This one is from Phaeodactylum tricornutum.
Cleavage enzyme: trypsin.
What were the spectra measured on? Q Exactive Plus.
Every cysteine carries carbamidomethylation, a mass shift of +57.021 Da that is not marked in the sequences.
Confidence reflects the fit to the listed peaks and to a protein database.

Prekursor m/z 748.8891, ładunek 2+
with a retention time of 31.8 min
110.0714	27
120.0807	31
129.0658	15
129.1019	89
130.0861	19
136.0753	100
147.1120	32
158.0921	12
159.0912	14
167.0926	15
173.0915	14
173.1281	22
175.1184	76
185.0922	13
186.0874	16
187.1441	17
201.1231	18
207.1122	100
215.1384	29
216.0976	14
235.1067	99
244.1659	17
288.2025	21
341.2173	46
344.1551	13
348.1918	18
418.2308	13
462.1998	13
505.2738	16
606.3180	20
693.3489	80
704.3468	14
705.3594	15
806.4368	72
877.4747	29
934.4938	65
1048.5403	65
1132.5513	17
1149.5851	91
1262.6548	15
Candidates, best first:
1. AYITNGALSTTTQR - 0.99
Chemical formula: C63H105N19O23 | Calculated mass: 1495.7631 Da | Matched intensity: 71% | Bonds covered: 10 of 13 | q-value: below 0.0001 | Protein: Tubulin--tyrosine ligase (PHATRDRAFT_43081, B7FQK0) | Species: Phaeodactylum tricornutum | Observed mass: 1495.764 Da
Fragment matches:
- int(GA), 129.0658
- imm(Y), 136.0753
- y1-NH3, 158.0921
- int(LS-CO), 173.1281
- y1, 175.1184
- int(IT-CO), 187.1441
- int(LS), 201.1231
- a2, 207.1122
- int(IT), 215.1384
- int(TN), 216.0976
- b2, 235.1067
- int(TNGA), 344.1551
- b3, 348.1918
- y4, 505.2738
- y5, 606.3180
- y6, 693.3489
- y7, 806.4368
- y8, 877.4747
- y9, 934.4938
- y10, 1048.5403
- y11-NH3, 1132.5513
- y11, 1149.5851
- y12, 1262.6548